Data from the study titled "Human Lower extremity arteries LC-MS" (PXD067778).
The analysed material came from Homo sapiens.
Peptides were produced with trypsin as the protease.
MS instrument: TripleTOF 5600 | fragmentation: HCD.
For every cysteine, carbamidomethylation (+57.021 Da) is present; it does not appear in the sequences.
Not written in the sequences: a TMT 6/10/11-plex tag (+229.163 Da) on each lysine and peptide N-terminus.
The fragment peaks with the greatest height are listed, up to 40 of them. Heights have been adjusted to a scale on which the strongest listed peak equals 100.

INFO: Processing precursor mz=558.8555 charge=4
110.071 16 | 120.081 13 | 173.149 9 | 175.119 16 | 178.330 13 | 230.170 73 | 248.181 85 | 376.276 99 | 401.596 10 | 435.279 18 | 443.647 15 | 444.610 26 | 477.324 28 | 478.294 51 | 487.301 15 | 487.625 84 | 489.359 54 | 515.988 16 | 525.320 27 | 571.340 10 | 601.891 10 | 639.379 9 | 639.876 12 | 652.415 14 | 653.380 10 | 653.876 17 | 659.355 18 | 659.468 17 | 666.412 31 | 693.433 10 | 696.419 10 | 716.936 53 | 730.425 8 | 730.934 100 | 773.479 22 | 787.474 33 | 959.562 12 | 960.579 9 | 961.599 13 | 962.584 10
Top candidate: KKEEEELVALK (very high, 99%)
PTMs: only the fixed ones | Chemical formula: C90[13C]16H182N18[15N]4O28 | Calculated monoisotopic mass: 2231.3912 Da | Matched intensity: 52% | Bonds covered: 6 of 10 | Neutral mass: 2231.393 Da
Fragment annotation:
376.28,y1
489.36,y2
659.47,y4
601.89,b4^2
401.60,b4^3
666.41,b5^2
444.61,b5^3
730.93,b6^2
487.63,b6^3
787.47,b7^2
525.32,b7^3
571.34,y8-H2O^2
230.17,intact tag